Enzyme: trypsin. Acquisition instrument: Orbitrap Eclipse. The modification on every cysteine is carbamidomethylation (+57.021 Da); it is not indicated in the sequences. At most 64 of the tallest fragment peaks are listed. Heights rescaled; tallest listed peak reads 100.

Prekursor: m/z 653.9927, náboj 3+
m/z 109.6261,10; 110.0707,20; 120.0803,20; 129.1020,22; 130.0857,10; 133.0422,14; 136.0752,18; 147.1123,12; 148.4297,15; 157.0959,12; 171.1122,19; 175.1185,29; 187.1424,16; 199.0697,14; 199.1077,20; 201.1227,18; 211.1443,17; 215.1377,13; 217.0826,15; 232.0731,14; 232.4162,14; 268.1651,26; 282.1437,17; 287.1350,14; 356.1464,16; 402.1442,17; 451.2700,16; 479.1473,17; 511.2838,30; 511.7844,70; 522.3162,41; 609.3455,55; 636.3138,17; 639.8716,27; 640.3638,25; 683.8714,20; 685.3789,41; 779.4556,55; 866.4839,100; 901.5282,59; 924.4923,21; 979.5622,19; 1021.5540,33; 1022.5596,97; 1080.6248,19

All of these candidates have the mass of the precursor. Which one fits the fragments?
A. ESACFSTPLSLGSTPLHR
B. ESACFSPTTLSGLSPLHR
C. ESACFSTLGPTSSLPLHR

It is B, ESACFSPTTLSGLSPLHR.

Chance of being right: 0.99
Assigned peaks: {"y1": 175.1185, "y4": 522.3162, "y5": 609.3455, "y7": 779.4556, "y8": 866.4839, "y9": 979.5622, "y10": 1080.6248, "y12^2": 639.8716, "b2": 217.0826, "b2-H2O": 199.0697, "imm. H": 110.0707, "imm. F": 120.0803, "imm. C(cam)": 133.0422}